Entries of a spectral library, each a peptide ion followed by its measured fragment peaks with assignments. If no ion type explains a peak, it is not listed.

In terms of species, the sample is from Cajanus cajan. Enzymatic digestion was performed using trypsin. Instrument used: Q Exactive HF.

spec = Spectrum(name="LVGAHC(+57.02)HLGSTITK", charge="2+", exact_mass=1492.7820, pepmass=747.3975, peaks=[(130.087, 34, "y(1)-NH3"), (147.113, 41, "y(1)"), (185.165, 56, "a(2)"), (213.160, 28, "b(2)"), (215.139, 16, "int TI"), (230.151, 38, "y(2)-H2O"), (248.160, 100, "y(2)"), (270.181, 41, "b(3)"), (341.220, 18, "b(4)"), (361.244, 14, "y(3)"), (450.283, 12, "a(5)"), (473.240, 35, "b(9)^2+"), (478.277, 12, "b(5)"), (507.753, 14, "b(10)-H2O^2+"), (516.756, 13, "b(10)^2+"), (558.273, 77, "b(11)-H2O^2+"), (577.292, 29, "y(10)^2+"), (606.347, 46, "y(6)"), (612.813, 12, "y(11)^2+"), (641.322, 39, "y(12)^2+"), (690.858, 17, "y(13)^2+"), (719.430, 39, "y(7)"), (775.365, 48, "b(7)"), (856.488, 55, "y(8)"), (860.454, 31, "a(8)"), (888.447, 35, "b(8)"), (1016.522, 57, "y(9)"), (1032.508, 15, "b(10)"), (1115.542, 36, "b(11)-H2O"), (1153.579, 45, "y(10)"), (1281.636, 45, "y(12)")])
Reliability: 99%